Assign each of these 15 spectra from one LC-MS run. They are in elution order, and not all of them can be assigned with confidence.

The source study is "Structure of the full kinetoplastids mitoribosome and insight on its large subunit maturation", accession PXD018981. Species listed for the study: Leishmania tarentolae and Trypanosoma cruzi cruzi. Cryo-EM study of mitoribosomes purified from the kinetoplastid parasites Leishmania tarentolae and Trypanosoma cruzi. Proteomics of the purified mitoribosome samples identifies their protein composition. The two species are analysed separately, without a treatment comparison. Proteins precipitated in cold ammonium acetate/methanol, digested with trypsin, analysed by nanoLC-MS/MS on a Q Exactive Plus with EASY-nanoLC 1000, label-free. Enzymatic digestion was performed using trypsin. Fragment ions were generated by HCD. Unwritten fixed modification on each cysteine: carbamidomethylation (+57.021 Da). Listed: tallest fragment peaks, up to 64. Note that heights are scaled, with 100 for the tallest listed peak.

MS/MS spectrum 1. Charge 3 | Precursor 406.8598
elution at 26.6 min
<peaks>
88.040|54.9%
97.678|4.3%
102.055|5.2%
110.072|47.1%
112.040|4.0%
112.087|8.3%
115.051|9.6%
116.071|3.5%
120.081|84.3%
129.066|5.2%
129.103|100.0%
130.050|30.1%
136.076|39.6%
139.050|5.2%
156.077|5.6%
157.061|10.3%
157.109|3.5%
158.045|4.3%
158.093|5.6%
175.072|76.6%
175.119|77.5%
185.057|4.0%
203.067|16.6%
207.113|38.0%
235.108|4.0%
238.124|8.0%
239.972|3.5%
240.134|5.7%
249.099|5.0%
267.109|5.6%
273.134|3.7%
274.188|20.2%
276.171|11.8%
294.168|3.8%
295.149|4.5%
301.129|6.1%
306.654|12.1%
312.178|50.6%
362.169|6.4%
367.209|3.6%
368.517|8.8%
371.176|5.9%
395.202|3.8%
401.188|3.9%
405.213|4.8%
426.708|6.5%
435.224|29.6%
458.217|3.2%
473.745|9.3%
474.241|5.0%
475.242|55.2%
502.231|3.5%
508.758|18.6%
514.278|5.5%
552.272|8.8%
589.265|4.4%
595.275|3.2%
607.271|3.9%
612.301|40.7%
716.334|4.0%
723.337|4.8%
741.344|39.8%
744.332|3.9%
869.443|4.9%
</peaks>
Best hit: [Gln->pyro-Glu]-QAFREEYHR
Confidence: 35%
Identified fragments:
ion	m/z
y1 +R	175.12
y2 +H	312.18
y3 +Y	475.24
y3++	238.12
b1 +[Gln->pyro-Glu]-Q	112.04
b6	744.33
y1-H2O	157.11
y1-NH3	158.09
y2-H2O	294.17
y2-NH3	295.15
y3-NH3	458.22
a6	716.33
precursor-NH3+++	401.19
immonium E	102.06
immonium H	110.07
immonium R-NH3	112.09
immonium F	120.08
immonium Y	136.08

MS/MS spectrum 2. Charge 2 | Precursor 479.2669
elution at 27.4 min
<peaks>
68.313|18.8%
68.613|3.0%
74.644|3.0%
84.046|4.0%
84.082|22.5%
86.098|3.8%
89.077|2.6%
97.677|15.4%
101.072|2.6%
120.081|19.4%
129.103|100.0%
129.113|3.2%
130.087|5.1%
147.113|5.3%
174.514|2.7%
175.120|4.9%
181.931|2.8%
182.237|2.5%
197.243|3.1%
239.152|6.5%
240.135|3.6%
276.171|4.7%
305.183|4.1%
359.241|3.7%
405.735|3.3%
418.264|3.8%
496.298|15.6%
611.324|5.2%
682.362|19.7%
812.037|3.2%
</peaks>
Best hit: FKADHALR
Confidence: 98%
Modified residues: none
Formula: C43H68N14O11
Monoisotopic mass: 956.5192 Da
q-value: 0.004
Identified fragments:
ion	m/z
y1 +R	175.12
y3 +AL	359.24
y4 +H	496.30
y5 +D	611.32
y6 +A	682.36
y7++ +K	405.74
b2 +FK	276.17
y4-NH3++	240.14
immonium K-NH3	84.08
immonium L/I	86.10
immonium F	120.08
immonium R	129.11

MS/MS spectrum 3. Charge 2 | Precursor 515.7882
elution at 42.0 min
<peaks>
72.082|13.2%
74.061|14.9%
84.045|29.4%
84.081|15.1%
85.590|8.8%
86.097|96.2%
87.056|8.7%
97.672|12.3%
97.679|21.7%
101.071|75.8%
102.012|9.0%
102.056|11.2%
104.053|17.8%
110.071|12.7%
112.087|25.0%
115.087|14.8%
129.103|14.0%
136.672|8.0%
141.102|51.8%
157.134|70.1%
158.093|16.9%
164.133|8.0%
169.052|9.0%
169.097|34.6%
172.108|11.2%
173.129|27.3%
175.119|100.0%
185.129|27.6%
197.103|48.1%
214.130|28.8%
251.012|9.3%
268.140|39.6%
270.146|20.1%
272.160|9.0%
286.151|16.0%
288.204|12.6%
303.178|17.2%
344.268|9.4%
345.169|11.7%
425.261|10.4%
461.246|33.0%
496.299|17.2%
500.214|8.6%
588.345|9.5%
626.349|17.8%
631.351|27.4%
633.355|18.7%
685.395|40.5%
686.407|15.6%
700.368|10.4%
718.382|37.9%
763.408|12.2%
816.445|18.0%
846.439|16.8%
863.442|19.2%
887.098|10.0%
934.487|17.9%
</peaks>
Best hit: GRMPALTQR via the M+1 peak
Confidence: 85%
Modified residues: none
Formula: C42H76N16O12S
Monoisotopic mass: 1028.5549 Da
Identified fragments:
ion	m/z
y1 +R	175.12
y2 +Q	303.18
y5 +ALT	588.35
y6 +P	685.40
y7 +M	816.45
b2 +GR	214.13
b3 +M	345.17
b6 +PAL	626.35
y1-NH3	158.09
y2-NH3	286.15
b2-NH3	197.10
immonium T	74.06
immonium Q-NH3	84.05
immonium L/I	86.10
immonium Q	101.07
immonium M	104.05
immonium R-NH3	112.09

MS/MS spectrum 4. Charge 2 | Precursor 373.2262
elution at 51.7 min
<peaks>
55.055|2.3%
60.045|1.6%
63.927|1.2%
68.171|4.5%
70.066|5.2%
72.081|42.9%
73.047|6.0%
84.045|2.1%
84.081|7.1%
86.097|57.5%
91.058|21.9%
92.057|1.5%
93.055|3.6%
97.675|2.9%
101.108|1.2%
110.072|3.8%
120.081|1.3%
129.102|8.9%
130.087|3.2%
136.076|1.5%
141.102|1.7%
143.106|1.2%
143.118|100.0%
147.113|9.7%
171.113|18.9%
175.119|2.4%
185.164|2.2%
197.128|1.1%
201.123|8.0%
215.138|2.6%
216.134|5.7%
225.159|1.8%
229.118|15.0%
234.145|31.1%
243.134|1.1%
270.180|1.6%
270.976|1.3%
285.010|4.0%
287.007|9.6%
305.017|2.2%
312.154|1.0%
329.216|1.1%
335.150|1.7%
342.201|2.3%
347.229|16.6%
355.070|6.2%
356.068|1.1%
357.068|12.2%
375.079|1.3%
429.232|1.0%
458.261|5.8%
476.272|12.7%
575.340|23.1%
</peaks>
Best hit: GLVEISK
Confidence: 85%
Modified residues: none
Formula: C33H60N8O11
Monoisotopic mass: 744.4382 Da
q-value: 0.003
Identified fragments:
ion	m/z
y1 +K	147.11
y2 +S	234.15
y3 +I	347.23
y4 +E	476.27
y5 +V	575.34
b2 +GL	171.11
b3 +V	270.18
y1-H2O	129.10
y1-NH3	130.09
y2-H2O	216.13
y3-H2O	329.22
y4-H2O	458.26
a2	143.12
internal-IS	201.12
internal-EI-CO	215.14
internal-VE	229.12
internal-EI	243.13
internal-LVE	342.20
internal-VEIS	429.23
immonium S	60.05
immonium V	72.08
immonium E-H2O	84.05
immonium K-NH3	84.08
immonium L/I	86.10
immonium K	101.11

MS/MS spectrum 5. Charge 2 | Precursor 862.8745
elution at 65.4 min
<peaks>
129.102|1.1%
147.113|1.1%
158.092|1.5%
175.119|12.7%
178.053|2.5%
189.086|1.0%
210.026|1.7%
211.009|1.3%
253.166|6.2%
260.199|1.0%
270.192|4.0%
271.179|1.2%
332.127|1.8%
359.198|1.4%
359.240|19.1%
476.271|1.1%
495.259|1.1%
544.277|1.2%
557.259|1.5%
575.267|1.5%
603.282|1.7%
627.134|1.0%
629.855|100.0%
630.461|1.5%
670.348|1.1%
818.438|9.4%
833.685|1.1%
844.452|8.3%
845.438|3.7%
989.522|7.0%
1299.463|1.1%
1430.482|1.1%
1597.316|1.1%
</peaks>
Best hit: no confident match

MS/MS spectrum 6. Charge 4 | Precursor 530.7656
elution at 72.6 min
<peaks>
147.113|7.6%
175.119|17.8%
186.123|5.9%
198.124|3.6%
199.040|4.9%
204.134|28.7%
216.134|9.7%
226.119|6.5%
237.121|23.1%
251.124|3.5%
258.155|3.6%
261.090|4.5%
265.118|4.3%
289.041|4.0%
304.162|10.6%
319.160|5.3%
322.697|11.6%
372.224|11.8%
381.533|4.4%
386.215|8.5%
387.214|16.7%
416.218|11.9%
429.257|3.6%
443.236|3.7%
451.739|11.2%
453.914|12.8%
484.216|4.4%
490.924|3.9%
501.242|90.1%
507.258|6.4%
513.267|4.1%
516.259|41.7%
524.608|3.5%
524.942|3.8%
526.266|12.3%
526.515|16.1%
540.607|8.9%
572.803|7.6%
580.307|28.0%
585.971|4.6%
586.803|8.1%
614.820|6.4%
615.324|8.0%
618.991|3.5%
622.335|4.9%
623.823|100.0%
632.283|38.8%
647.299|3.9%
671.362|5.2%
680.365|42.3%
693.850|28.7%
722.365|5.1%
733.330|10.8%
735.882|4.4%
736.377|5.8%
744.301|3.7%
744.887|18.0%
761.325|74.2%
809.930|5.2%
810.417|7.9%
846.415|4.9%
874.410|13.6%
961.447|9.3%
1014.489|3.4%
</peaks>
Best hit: no confident match

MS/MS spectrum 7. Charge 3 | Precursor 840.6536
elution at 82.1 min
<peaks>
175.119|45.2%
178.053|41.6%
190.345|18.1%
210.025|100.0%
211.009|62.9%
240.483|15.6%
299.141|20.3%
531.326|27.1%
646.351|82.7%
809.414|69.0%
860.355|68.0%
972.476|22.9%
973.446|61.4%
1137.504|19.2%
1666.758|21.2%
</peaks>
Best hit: no reliable match

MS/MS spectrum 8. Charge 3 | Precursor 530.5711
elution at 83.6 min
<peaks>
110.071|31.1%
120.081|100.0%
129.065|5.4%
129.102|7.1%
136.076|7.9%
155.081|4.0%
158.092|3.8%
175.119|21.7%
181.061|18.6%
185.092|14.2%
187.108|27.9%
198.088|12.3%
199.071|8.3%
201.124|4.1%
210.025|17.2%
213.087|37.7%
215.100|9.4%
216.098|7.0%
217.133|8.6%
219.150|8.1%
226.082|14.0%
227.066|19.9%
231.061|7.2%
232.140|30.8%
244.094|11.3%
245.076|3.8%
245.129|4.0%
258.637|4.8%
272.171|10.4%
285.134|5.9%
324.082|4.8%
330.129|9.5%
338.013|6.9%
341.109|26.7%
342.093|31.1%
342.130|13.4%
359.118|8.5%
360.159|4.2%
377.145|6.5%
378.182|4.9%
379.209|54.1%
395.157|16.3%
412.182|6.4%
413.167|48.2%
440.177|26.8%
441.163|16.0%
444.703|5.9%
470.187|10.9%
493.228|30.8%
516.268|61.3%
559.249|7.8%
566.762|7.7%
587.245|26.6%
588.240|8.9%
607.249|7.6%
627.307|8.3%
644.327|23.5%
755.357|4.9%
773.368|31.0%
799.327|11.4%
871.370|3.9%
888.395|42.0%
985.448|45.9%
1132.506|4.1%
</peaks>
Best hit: unidentified

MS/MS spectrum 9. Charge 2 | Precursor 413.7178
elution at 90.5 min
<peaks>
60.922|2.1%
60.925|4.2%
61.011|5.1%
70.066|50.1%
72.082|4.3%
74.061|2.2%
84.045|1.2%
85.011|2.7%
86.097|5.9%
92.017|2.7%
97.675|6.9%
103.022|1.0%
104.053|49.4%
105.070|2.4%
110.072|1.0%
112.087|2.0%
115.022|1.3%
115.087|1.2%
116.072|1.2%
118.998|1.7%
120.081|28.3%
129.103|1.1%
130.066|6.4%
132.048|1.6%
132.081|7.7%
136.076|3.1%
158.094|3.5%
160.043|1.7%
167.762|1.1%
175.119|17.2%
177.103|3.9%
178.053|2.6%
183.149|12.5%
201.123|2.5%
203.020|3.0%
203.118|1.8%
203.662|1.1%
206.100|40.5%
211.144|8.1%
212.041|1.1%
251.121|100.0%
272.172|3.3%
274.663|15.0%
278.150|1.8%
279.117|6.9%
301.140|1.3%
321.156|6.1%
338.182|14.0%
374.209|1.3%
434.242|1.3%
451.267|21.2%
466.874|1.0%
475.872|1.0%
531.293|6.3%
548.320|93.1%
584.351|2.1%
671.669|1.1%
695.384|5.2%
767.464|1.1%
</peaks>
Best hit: unassigned

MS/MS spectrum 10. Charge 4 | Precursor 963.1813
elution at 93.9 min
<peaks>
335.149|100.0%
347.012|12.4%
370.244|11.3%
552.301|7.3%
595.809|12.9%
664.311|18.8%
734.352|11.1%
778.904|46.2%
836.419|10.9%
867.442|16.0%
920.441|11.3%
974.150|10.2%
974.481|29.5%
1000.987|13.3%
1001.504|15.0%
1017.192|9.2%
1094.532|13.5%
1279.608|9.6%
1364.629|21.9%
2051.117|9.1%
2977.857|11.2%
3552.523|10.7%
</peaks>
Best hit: unassigned

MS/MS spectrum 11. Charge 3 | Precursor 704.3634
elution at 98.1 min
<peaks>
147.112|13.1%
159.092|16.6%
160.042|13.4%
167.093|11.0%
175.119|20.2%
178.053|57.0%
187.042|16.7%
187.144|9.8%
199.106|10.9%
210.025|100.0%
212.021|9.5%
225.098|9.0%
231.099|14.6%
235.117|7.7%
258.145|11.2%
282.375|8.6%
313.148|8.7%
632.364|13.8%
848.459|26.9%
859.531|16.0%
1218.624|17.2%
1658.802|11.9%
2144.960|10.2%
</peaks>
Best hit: none found

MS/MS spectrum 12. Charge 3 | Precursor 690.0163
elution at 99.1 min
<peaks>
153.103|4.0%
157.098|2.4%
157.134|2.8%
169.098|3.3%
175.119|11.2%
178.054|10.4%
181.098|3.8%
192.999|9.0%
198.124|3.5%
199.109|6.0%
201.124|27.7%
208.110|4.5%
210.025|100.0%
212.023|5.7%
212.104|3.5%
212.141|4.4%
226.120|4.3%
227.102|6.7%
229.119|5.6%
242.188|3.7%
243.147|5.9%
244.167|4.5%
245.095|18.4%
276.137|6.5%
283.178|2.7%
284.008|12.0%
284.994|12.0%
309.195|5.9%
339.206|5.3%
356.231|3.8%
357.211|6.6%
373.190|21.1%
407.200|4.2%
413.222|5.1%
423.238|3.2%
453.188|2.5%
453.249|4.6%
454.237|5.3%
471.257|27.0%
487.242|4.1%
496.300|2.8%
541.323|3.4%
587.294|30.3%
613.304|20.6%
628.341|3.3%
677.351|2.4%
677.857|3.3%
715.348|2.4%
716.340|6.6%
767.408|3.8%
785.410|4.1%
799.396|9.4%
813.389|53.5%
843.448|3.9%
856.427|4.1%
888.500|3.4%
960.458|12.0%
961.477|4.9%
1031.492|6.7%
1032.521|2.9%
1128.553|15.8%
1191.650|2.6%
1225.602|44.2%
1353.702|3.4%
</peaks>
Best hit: DLKNPM[Oxidation]KPPAFPEPWER
Confidence: 99%
Modified residues: oxidation on M6
Formula: C95H142N24O26S
Monoisotopic mass: 2067.0248 Da
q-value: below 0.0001
Identified fragments:
ion	m/z
y1 +R	175.12
y4 +PWE	587.29
y5 +E	716.34
y6 +P	813.39
y6++	407.20
y7 +F	960.46
y8 +A	1031.49
y9 +P	1128.55
y10 +P	1225.60
y10++	613.30
y11 +K	1353.70
y11++	677.35
y13++ +PM[Oxidation]	799.40
y14++ +N	856.43
b2 +DL	229.12
b3 +K	357.21
b4 +N	471.26
b6 +PM[Oxidation]	715.35
b7 +K	843.45
b11++	628.34
b3-H2O	339.21
b4-H2O	453.25
b4-NH3	454.24
b7-H2O++	413.22
b11-CH4SO	1191.65
a2	201.12
internal-PA	169.10
internal-PE-CO	199.11
internal-NP	212.10
internal-PE	227.10
internal-LK	242.19
internal-KN	243.15
internal-PM[Oxidation]	245.10
internal-M[Oxidation]K	276.14
internal-LKN	356.23
internal-PM[Oxidation]K	373.19
y11++ iso1	677.86

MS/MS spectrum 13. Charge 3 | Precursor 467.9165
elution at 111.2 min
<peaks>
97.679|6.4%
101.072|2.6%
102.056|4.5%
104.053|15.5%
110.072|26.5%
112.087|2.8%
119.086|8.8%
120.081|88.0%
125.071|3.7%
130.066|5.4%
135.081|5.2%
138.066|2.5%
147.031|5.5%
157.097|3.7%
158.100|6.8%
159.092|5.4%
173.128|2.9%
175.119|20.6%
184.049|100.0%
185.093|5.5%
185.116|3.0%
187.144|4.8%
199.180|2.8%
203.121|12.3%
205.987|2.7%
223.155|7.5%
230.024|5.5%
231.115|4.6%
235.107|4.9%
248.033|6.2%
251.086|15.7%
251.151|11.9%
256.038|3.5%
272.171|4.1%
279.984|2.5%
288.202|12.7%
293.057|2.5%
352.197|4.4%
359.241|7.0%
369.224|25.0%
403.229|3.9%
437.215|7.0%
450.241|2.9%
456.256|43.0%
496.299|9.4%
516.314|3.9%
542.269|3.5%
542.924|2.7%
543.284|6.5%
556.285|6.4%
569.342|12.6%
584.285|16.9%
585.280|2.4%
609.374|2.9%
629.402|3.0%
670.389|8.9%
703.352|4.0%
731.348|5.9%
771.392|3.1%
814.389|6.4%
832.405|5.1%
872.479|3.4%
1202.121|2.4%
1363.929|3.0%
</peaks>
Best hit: HLGEFFTLSPPR via the M+1 peak
Confidence: 90%
Modified residues: none
Formula: C66H97N17O17
Monoisotopic mass: 1399.7248 Da
Identified fragments:
ion	m/z
y1 +R	175.12
y2 +P	272.17
y3 +P	369.22
y3++	185.12
y4 +S	456.26
y5 +L	569.34
y6 +T	670.39
b2 +HL	251.15
b4 +GE	437.22
b5 +F	584.29
b6 +F	731.35
b7 +T	832.41
y3-NH3	352.20
b7-H2O	814.39
b10-H2O++	556.29
a2	223.16
internal-SP-CO	157.10
internal-SP	185.09
immonium E	102.06
immonium H	110.07
immonium R-NH3	112.09
immonium F	120.08

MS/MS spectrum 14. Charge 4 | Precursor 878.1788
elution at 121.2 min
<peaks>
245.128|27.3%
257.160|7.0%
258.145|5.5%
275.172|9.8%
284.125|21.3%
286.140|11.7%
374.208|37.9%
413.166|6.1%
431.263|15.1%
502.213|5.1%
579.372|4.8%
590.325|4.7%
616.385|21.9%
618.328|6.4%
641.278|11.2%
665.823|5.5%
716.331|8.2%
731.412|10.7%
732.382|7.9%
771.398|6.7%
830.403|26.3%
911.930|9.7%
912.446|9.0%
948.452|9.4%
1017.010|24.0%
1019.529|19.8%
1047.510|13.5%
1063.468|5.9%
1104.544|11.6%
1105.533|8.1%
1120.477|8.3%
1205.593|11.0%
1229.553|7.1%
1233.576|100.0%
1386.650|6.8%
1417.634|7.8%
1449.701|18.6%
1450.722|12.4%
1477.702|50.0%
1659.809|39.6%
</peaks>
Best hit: no confident match

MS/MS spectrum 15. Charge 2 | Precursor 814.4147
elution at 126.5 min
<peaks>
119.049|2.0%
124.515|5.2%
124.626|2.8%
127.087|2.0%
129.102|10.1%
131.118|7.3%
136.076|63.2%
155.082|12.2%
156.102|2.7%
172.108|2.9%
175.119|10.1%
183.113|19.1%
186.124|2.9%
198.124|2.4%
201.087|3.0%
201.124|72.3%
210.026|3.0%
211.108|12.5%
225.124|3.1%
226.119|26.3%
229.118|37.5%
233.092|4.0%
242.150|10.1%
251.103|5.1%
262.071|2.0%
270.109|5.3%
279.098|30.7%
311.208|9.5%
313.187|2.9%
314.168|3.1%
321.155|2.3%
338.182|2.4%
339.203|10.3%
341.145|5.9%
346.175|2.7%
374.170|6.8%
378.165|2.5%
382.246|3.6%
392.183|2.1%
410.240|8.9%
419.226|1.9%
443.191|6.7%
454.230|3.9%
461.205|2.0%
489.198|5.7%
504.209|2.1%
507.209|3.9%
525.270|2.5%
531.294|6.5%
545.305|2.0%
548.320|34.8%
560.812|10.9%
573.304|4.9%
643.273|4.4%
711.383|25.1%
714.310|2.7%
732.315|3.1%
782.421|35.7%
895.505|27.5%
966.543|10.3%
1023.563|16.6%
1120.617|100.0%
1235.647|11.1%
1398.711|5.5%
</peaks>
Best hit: no peptide assigned
A peptide near this m/z would explain some peaks: EVYDPGALAYPLYR/2 at m/z 813.91, with y1 175.12, b2 229.12, y2 338.18, b3 392.18, b4 507.21, y4 548.32, y5 711.38, b7 732.32, y6 782.42, y7 895.51, y8 966.54, y9 1023.56, y10 1120.62, y11 1235.65, y12 1398.71